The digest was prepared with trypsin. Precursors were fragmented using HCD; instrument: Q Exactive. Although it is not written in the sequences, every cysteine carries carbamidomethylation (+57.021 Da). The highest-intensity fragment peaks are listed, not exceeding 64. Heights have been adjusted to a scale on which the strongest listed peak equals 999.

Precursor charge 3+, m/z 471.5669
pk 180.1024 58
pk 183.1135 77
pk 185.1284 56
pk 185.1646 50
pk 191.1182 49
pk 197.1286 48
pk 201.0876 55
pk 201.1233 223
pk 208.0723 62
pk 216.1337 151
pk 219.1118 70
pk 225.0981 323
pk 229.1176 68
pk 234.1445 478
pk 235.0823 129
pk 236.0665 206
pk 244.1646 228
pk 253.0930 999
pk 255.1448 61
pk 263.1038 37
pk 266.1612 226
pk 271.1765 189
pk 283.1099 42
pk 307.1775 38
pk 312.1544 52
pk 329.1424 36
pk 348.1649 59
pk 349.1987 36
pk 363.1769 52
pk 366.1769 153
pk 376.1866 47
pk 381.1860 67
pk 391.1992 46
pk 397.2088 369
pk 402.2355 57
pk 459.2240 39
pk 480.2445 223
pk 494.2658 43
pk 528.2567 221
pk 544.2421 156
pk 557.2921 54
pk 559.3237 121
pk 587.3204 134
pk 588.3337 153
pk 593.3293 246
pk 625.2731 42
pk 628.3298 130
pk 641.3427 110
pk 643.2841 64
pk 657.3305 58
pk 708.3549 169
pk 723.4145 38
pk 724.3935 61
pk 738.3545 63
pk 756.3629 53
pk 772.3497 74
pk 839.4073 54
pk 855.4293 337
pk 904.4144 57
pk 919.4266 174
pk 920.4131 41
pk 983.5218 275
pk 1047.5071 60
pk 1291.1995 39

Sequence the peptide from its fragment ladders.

Precursor neutral mass is 1411.679 Da (m/z 471.5669, charge state 3+).

y series, C-terminal end first, starting from the mass of water plus a proton (19.018):
y2 234.1445: +215.1267 = possibly K + S (order not shown)
y3 397.2088: +163.0643 = Y
y4 544.2421: +147.0333 = M(+15.99)
y5 657.3305: +113.0884 = L/I
y6 772.3497: +115.0192 = D
y7 919.4266: +147.0769 = F
y8 1047.5071: +128.0805 = K
From the last y ion to the whole peptide (MH+): 365.18 = an unresolved gap

Starting from a proton (1.007), the b series reads from the N-terminus:
b2 229.1176: +228.1103 = possibly D + L/I, or E + V, or M + P (order not shown)
b3 366.1769: +137.0593 = H
b4 494.2658: +128.0889 = K
b5 641.3427: +147.0769 = F
b6 756.3629: +115.0202 = D

Putting the steps together: {228.1103}HKFDLM[+15.9949]Y{215.1267}. This is not a full sequence. Leu and Ile weigh the same, so both are written L.

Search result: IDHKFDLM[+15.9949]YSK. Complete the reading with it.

Gap 228.1103 -> ID (228.111)
Gap 215.1267 -> SK (215.127)
Total: 1411.681 Da calculated, 1411.679 Da from the precursor.

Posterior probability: 99%
Peak assignments: y2 234.1445, y3 397.2088, y4 544.2421, y5 657.3305, y6 772.3497, y7 919.4266, y8 1047.5071, b2 229.1176, b3 366.1769, b4 494.2658, b5 641.3427, b6 756.3629, y2-H2O 216.1337, y4-CH4SO 480.2445, y5-CH4SO 593.3293, y6-CH4SO 708.3549, y8-CH4SO 983.5218, b3-H2O 348.1649, b6-H2O 738.3545, b10-NH3++ 625.2731, a2 201.1233, int FDL 376.1866, int DHK 381.1860, int KFD 391.1992, int DHKF 528.2567